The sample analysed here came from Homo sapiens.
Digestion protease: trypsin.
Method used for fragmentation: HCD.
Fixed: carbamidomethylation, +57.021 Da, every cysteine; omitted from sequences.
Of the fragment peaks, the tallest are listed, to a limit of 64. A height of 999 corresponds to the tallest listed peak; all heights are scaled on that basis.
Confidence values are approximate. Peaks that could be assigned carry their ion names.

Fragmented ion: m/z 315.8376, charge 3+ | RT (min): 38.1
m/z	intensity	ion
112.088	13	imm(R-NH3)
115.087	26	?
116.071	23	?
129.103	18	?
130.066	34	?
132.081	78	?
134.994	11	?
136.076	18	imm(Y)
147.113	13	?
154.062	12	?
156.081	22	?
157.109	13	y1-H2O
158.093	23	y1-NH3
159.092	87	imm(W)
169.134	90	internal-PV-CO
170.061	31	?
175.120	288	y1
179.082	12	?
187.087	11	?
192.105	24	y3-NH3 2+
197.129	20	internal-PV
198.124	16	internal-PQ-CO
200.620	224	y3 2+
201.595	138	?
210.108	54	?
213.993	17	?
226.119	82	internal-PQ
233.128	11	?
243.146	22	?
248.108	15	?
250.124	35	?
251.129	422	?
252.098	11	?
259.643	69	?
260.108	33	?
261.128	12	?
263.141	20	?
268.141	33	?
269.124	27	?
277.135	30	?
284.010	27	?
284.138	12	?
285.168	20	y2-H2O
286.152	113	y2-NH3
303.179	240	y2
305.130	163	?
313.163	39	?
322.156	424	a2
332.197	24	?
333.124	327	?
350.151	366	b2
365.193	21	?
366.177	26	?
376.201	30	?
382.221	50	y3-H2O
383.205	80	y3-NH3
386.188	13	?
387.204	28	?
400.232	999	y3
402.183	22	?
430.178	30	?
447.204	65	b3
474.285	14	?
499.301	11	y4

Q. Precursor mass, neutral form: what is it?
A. Applying (m/z − 1.00728) × 3 yields 944.491 Da.

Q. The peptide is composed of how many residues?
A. Length: 7 residues.

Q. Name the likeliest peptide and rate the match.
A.
- WYPVPQR: 0.98

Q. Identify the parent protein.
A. Polypeptide N-acetylgalactosaminyltransferase 1 (GALNT1, Q10472), residues 267 to 273 (other genes whose proteins hold it: 1).

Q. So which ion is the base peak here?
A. The peak at m/z 400.232 is assigned to y3, which represents the last 3 residues (PQR), charge 1+.

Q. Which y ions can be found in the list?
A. y1, y2, y3 and y4.